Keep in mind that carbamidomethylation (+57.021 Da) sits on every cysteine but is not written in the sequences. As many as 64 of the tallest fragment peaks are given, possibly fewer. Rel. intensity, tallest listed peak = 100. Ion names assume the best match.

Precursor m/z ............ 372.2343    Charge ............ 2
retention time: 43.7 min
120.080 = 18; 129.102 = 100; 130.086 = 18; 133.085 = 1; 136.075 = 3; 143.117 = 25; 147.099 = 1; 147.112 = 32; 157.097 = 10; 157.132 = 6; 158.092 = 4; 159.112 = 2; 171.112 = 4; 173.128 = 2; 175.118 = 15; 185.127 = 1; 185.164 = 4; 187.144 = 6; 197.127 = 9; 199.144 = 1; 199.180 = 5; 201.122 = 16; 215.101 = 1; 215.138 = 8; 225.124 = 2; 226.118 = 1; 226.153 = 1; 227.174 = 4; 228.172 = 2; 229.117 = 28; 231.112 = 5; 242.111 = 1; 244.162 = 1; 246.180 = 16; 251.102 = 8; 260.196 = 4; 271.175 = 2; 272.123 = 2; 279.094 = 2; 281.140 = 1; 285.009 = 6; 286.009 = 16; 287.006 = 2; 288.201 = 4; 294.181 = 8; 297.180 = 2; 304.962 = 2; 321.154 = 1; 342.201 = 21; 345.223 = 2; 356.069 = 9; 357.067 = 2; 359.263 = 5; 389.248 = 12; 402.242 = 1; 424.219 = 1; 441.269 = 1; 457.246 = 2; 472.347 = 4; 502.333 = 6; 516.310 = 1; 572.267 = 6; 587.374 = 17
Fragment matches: 147.112 [y1], 246.180 [y2], 359.263 [y3], 472.347 [y4], 587.374 [y5], 157.097 [b2], 272.123 [b3], 130.086 [y1-NH3], 129.102 [a2], 199.180 [int LL-CO], 201.122 [int DL-CO], 215.101 [int VD], 227.174 [int LL], 229.117 [int DL], 342.201 [int DLL], 441.269 [int VDLL]
Ranked matches: {"GVDLLVK": 0.98}
Mods: none | Chemical formula: C34H62N8O10 | Monoisotopic mass: 742.4589 Da | Precursor mass error: -6.5 ppm | Matched intensity: 56% | Bond coverage: 5 of 6 | Protein: Inhibitor of Bruton tyrosine kinase (Ibtk, Q6ZPR6) | Location: 75-81 | Precursor neutral mass: 742.454 Da

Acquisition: The sample analysed here came from Mus musculus. Sample conditions: material: male germ cells; fraction: fraction 2. Peptides were generated by digestion with trypsin. Instrument and fragmentation method: Q Exactive HF, HCD.